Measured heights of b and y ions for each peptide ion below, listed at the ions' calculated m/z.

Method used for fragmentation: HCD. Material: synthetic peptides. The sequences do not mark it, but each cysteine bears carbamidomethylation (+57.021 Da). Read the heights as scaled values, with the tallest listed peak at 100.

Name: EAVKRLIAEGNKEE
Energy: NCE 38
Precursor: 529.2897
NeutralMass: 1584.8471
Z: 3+
data:
  1181.66: 12.3  # b11
  1067.62: 9.2  # b10
  1010.60: 12.3  # b9
  889.43: 3.1  # y8
  881.56: 10.8  # b8
  810.52: 24.6  # b7
  776.34: 32.3  # y7
  728.91: 6.2  # y13^2
  719.90: 7.7  # b13^2
  705.30: 18.5  # y6
  697.44: 10.8  # b6
  693.39: 26.1  # y12^2
  655.38: 23.1  # b12^2
  643.86: 32.3  # y11^2
  591.34: 26.1  # b11^2
  584.35: 13.8  # b5
  579.81: 12.3  # y10^2
  576.26: 41.5  # y5
  534.31: 10.8  # b10^2
  519.24: 7.7  # y4
  505.80: 20.0  # b9^2
  441.28: 6.2  # b8^2
  405.76: 4.6  # b7^2
  405.20: 44.6  # y3
  349.22: 6.2  # b6^2
  292.68: 6.2  # b5^2
  277.10: 12.3  # y2
  201.09: 100.0  # b2
  148.06: 86.1  # y1

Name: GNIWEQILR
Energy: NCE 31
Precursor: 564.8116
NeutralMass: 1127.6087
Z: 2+
data:
  957.55: 11.0  # y7
  844.47: 100.0  # y6
  658.39: 65.0  # y5
  600.28: 1.0  # b5
  529.35: 21.0  # y4
  479.28: 4.0  # y7^2
  471.24: 4.0  # b4
  422.74: 5.0  # y6^2
  401.29: 6.0  # y3
  288.20: 8.0  # y2
  285.16: 13.0  # b3
  175.12: 9.0  # y1
  172.07: 39.0  # b2

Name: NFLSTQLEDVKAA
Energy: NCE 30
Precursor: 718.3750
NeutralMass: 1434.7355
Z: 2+
data:
  1174.63: 48.0  # y11
  1147.56: 2.0  # b10
  1061.55: 71.0  # y10
  1048.49: 3.0  # b9
  974.52: 23.0  # y9
  933.47: 1.0  # b8
  873.47: 10.0  # y8
  804.43: 3.0  # b7
  745.41: 18.0  # y7
  691.34: 4.0  # b6
  632.33: 18.0  # y6
  563.28: 2.0  # b5
  503.28: 14.0  # y5
  487.76: 2.0  # y9^2
  462.23: 8.0  # b4
  388.26: 20.0  # y4
  375.20: 86.0  # b3
  289.19: 51.0  # y3
  262.12: 100.0  # b2
  161.09: 7.0  # y2

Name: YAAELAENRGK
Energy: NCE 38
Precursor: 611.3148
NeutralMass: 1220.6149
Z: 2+
data:
  1058.56: 17.0  # y10
  987.52: 62.0  # y9
  916.48: 38.0  # y8
  787.44: 75.0  # y7
  674.36: 98.0  # y6
  603.32: 34.0  # y5
  529.78: 5.0  # y10^2
  494.26: 10.0  # y9^2
  474.28: 38.0  # y4
  458.75: 5.0  # y8^2
  435.19: 10.0  # b4
  394.22: 13.0  # y7^2
  360.24: 4.0  # y3
  337.68: 5.0  # y6^2
  306.14: 37.0  # b3
  235.11: 100.0  # b2
  204.13: 4.0  # y2
  147.11: 2.0  # y1

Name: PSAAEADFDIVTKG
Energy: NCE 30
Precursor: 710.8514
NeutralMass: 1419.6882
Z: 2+
data:
  1323.64: 53.0  # y13
  1236.61: 47.0  # y12
  1217.57: 6.0  # b12
  1165.57: 41.0  # y11
  1116.52: 15.0  # b11
  1094.54: 49.0  # y10
  1017.45: 27.0  # b10
  965.49: 62.0  # y9
  904.37: 70.0  # b9
  894.46: 31.0  # y8
  789.34: 9.0  # b8
  779.43: 31.0  # y7
  632.36: 16.0  # y6
  527.25: 25.0  # b6
  517.33: 29.0  # y5
  456.21: 48.0  # b5
  404.25: 46.0  # y4
  327.17: 64.0  # b4
  305.18: 82.0  # y3
  256.13: 100.0  # b3
  204.13: 65.0  # y2
  185.09: 91.0  # b2